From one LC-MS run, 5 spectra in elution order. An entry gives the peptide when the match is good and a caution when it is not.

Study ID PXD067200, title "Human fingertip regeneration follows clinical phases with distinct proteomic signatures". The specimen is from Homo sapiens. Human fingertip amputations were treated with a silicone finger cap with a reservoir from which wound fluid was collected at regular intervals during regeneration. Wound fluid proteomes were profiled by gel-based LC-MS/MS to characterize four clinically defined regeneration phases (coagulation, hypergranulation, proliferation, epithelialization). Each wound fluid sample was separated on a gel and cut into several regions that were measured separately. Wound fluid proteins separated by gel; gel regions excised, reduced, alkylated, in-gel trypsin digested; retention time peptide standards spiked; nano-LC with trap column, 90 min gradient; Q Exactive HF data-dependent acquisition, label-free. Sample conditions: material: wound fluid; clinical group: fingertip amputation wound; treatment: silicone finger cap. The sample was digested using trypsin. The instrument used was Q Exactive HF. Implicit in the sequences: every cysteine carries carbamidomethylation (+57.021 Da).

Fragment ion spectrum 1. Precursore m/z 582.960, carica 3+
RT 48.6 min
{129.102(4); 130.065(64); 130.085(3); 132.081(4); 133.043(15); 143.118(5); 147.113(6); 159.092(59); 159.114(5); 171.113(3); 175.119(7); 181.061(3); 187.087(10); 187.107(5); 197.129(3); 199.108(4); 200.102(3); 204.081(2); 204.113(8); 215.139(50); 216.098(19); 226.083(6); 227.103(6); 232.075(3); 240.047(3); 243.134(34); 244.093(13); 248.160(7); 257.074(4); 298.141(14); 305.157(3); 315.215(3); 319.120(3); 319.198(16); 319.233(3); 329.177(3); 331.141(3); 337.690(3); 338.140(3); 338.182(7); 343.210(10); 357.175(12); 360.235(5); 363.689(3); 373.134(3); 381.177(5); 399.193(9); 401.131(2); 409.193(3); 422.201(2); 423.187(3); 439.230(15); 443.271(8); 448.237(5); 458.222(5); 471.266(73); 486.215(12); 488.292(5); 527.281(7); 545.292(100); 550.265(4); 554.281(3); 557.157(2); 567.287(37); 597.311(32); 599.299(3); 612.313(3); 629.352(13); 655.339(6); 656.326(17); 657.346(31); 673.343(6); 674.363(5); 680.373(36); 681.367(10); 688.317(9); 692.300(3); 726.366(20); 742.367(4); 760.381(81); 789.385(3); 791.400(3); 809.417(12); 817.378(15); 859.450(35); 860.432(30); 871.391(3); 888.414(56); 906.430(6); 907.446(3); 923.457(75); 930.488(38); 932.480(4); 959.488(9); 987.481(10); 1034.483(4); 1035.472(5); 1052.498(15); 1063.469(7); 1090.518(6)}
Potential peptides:
1. RSVQWCAVSQPEATK | high
Marked peaks:
147.11	y_1
248.16	y_2
319.20	y_3
448.24	y_4
545.29	y_5
760.38	y_7
859.45	y_8
930.49	y_9
1090.52	y_10
343.21	b_3
471.27	b_4
657.35	b_5
329.18	b_5²⁺
817.38	b_6
409.19	b_6²⁺
888.41	b_7
987.48	b_8
129.10	y_1-H2O
130.09	y_1-NH3
527.28	y_5-H2O
655.34	y_6-H2O
656.33	y_6-NH3
742.37	y_7-H2O
871.39	b_7-NH3
315.22	a_3
443.27	a_4
629.35	a_5
789.39	a_6
959.49	a_8
143.12	int. AV-CO
159.11	int. SV-CO
171.11	int. AV
187.11	int. SV
199.11	int. PE-CO
204.08	int. CA-CO
216.10	int. SQ
227.10	int. PE
232.08	int. CA
298.14	int. PEA
331.14	int. CAV
133.04	C(cam) immonium
159.09	W immonium

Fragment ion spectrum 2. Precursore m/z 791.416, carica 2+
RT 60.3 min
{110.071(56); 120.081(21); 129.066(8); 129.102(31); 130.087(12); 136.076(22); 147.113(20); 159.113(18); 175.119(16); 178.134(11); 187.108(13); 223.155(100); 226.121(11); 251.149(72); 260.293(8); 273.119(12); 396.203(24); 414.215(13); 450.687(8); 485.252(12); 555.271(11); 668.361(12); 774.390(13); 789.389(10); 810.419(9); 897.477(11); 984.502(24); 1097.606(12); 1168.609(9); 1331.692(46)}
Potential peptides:
1. HIYAISSAALSASYK | high
Marked peaks:
147.11	y_1
555.27	y_5
668.36	y_6
810.42	y_8
897.48	y_9
984.50	y_10
1168.61	y_12
1331.69	y_13
251.15	b_2
414.22	b_3
485.25	b_4
129.10	y_1-H2O
130.09	y_1-NH3
396.20	b_3-H2O
223.16	a_2
110.07	H immonium
136.08	Y immonium

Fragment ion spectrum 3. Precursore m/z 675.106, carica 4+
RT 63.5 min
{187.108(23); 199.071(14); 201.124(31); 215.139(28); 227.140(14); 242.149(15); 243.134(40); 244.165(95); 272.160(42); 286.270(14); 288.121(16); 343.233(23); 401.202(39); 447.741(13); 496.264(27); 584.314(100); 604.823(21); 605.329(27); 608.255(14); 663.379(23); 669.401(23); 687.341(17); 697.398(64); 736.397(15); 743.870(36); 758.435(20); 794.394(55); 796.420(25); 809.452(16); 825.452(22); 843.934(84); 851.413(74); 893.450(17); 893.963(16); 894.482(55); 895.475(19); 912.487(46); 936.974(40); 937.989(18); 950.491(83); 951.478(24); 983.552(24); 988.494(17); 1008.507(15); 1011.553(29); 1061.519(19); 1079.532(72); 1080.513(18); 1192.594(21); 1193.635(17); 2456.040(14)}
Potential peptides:
1. LREGQIQSVVTYDLALDSGRPHSR | fairly high
Marked peaks:
496.26	y_4
796.42	y_7
604.82	y_11²⁺
743.87	y_13²⁺
794.39	y_14²⁺
843.93	y_15²⁺
893.45	y_16²⁺
936.97	y_17²⁺
584.31	b_5
697.40	b_6
825.45	b_7
912.49	b_8
1011.55	b_9
894.48	b_8-H2O
895.48	b_8-NH3
447.74	b_8-H2O²⁺
669.40	a_6
187.11	int. SV
201.12	int. VT
242.15	int. QI
605.33	y_11²⁺+i

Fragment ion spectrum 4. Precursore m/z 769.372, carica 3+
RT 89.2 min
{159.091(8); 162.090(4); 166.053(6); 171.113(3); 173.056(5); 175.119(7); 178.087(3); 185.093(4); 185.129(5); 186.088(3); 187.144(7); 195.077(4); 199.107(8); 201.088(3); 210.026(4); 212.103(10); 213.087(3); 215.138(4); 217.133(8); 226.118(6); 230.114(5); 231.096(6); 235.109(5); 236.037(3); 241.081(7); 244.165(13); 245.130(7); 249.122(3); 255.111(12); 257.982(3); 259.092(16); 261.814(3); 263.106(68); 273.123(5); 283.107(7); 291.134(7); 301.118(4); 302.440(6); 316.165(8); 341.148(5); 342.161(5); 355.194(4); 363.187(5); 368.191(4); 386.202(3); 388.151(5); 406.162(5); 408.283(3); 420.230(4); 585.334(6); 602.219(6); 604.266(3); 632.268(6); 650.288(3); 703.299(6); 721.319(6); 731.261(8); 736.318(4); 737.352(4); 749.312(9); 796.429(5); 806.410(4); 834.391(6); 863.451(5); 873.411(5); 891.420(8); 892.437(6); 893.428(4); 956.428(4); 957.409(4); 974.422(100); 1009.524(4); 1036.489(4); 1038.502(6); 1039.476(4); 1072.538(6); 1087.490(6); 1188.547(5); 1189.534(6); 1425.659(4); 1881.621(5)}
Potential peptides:
1. EEFPFALGVQTLPQTCDEPK | high
Marked peaks:
244.17	y_2
749.31	y_6
974.42	y_8
1087.49	y_9
1188.55	y_10
259.09	b_2
406.16	b_3
650.29	b_5
721.32	b_6
834.39	b_7
891.42	b_8
355.19	y_3-H2O
956.43	y_8-H2O
957.41	y_8-NH3
893.43	y_16-H2O²⁺
241.08	b_2-H2O
388.15	b_3-H2O
632.27	b_5-H2O
703.30	b_6-H2O
873.41	b_8-H2O
231.10	a_2
806.41	a_7
316.17	int. PFA
386.20	int. GVQT
602.22	int. PQTCD
731.26	int. PQTCDE

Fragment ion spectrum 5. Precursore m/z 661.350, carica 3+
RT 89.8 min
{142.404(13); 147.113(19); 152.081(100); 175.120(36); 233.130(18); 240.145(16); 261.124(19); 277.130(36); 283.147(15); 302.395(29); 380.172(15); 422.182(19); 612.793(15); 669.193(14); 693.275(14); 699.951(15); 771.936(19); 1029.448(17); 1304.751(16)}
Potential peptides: no peptide assigned